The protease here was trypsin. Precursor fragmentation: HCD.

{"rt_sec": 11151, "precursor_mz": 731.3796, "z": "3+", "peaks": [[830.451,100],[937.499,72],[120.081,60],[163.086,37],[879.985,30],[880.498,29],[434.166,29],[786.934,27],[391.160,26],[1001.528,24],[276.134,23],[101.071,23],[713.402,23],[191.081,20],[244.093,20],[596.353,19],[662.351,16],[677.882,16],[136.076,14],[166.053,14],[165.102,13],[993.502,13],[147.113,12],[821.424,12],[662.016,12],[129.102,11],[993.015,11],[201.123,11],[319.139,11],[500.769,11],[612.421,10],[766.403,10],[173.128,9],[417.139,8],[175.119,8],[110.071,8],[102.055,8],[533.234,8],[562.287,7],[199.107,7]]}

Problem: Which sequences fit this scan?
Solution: {"(+43.01)-FQDVSFAYPNRPDRPVLK": "99%"}

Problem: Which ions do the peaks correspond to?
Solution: 830.45 = y(14)++; 937.50 = y(16)++; 120.08 = imm(F); 163.09 = a(1); 879.99 = y(15)++; 434.17 = b(3); 786.93 = y(13)++; 1001.53 = y(17)++; 101.07 = imm(Q); 713.40 = y(12)++; 191.08 = b(1); 244.09 = internal QD; 596.35 = y(10)++; 677.88 = y(11)++; 136.08 = imm(Y); 147.11 = y(1); 129.10 = y(1)-H2O; 993.02 = y(17)-NH3++; 319.14 = b(2); 612.42 = y(5); 417.14 = b(3)-NH3; 533.23 = b(4)

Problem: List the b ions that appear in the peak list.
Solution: b1, b2, b3 and b4.

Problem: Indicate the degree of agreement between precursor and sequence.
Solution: Error -0.2 ppm vs. calculated m/z 731.3798.